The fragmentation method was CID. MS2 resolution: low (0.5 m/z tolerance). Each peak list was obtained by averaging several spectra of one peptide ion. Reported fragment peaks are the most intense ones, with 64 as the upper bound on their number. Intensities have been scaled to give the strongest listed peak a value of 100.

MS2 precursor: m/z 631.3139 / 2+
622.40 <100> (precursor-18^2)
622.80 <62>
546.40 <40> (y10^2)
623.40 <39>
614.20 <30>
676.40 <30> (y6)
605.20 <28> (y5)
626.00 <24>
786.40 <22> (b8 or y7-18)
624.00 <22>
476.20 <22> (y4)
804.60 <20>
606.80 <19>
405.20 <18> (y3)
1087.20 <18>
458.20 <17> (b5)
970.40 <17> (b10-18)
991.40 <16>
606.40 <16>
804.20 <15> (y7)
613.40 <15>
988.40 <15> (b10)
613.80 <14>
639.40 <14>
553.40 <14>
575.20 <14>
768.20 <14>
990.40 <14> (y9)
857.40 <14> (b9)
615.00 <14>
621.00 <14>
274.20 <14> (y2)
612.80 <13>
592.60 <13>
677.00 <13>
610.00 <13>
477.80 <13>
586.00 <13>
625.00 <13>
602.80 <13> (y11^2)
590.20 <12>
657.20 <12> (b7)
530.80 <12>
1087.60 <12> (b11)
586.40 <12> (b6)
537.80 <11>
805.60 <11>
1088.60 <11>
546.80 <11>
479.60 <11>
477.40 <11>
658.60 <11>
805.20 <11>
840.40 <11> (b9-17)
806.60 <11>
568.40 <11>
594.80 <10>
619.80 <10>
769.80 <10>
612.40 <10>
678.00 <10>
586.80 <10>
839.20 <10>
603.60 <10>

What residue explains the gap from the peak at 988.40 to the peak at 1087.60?
The spacing of 99.20 matches valine (V), whose residue mass is 99.07.

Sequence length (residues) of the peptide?
Length: 12 residues.

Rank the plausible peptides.
GLTGEQAEAMVR (prob. 0.99)

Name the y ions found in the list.
y2, y3, y4, y5, y6, y7, y9, y10 and y11.